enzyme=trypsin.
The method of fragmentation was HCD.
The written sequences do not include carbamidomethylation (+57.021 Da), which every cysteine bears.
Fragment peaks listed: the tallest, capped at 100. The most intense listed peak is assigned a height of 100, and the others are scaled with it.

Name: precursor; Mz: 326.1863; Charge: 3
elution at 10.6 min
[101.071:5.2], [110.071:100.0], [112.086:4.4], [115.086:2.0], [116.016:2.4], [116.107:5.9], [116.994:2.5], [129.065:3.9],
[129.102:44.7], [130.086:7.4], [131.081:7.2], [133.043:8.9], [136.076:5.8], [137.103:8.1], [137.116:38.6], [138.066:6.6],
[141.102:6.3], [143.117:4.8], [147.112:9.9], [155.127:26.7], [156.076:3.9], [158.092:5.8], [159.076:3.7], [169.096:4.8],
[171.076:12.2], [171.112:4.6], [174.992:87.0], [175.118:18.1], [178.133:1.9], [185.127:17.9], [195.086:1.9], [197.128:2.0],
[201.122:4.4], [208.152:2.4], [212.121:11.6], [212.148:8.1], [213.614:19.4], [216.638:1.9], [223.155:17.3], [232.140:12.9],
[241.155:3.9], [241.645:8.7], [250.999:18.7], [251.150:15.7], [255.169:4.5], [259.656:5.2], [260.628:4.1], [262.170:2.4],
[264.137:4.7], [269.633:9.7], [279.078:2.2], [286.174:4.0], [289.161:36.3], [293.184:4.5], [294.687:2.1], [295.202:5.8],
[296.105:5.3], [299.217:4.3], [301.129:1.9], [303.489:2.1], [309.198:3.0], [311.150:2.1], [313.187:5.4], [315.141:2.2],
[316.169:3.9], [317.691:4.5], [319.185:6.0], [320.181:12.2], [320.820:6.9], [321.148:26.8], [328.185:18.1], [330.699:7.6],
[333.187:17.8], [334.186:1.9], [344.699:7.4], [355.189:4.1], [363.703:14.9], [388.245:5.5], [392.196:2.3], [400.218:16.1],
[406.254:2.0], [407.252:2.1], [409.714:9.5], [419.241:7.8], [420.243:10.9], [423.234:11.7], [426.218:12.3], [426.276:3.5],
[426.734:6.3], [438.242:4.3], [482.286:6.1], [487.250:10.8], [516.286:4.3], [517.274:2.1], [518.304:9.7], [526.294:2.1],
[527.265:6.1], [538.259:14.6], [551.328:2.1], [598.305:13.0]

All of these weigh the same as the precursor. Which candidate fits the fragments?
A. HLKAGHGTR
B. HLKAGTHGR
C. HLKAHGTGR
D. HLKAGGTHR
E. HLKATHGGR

The answer is E.

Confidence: confident
Peak identities:
  110.071 imm. H
  289.161 y(3)
  213.614 y(4)²⁺
  175.118 y(1)
  223.155 a(2)
  251.150 b(2)
  363.703 y(7)²⁺
  598.305 y(6)
  232.140 y(2)
  426.218 y(4)
  320.181 prec-H2O³⁺
  420.243 y(8)²⁺
  344.699 b(6)²⁺
  527.265 y(5)
  158.092 y(1)-NH3
  264.137 y(5)²⁺
  112.086 imm. R-NH3
  438.242 internal KATH
  355.189 y(7)-NH3²⁺
  551.328 b(5)
  216.638 b(4)-H2O²⁺